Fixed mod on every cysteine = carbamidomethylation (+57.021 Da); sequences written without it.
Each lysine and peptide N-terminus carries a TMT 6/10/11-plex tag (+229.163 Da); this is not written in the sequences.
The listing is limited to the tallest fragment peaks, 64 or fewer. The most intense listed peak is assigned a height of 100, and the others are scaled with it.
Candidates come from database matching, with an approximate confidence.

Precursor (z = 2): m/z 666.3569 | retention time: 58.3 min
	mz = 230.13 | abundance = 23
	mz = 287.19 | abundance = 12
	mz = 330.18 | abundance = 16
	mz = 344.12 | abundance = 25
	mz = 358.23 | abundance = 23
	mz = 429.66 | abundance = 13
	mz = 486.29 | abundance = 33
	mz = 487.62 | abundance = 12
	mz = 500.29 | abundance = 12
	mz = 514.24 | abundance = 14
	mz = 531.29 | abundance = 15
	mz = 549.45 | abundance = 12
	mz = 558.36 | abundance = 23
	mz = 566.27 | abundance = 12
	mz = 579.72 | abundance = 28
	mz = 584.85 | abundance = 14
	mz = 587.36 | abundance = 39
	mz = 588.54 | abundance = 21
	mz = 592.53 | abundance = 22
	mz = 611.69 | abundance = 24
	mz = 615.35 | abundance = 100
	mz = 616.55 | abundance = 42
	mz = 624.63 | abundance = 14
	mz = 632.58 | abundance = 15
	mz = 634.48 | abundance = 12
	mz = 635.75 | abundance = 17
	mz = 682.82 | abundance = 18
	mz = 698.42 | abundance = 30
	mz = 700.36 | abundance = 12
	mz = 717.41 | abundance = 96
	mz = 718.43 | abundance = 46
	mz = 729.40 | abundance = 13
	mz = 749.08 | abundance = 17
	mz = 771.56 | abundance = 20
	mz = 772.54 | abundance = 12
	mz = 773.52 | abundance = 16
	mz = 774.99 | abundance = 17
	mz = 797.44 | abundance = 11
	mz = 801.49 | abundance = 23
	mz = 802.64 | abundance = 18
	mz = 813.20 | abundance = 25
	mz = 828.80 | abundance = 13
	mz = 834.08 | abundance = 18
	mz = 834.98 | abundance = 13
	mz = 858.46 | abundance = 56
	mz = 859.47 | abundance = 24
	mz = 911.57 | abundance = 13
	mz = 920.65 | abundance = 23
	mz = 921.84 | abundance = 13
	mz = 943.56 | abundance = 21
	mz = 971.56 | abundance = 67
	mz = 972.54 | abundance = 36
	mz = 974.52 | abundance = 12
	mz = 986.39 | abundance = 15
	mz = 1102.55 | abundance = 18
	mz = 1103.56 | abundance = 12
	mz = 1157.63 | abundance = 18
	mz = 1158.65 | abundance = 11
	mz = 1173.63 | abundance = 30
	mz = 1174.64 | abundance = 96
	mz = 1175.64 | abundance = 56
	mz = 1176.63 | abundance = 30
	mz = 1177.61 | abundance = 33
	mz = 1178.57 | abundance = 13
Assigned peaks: y4 (531.29) | y5 (717.41) | y7 (974.52) | b1 (287.19) | b2 (358.23) | b3 (486.29) | b4 (615.35) | b5 (801.49) | b6 (858.46) | b7 (971.56) | b8 (1157.63) | y5-NH3 (700.36) | a2 (330.18) | a7 (943.56) | b4 iso1 (616.55) | y5 iso1 (718.43) | b6 iso1 (859.47) | b7 iso1 (972.54) | b8 iso1 (1158.65)
Assignment: GAQEWGLWR
Certainty: 0.99
Lower-ranked matches: none found
Elemental formula: C59[13C]4H91N16[15N]O15
Error: +0.6 ppm
Matched intensity: 41%
Bond coverage: 8 of 8

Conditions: Taxon: Pelagomonas calceolata. Conditions of this sample: strain: CCMP1756; material: cells; medium: Aquil synthetic seawater; mixed conditions: iron replete, deplete and resupply at high and low light, day and night, plus pooled reference; fraction: 3. Peptides were generated by digestion with trypsin. Acquisition: CID on LTQ Orbitrap Velos. The fragment scans are low resolution (about ±0.5 m/z).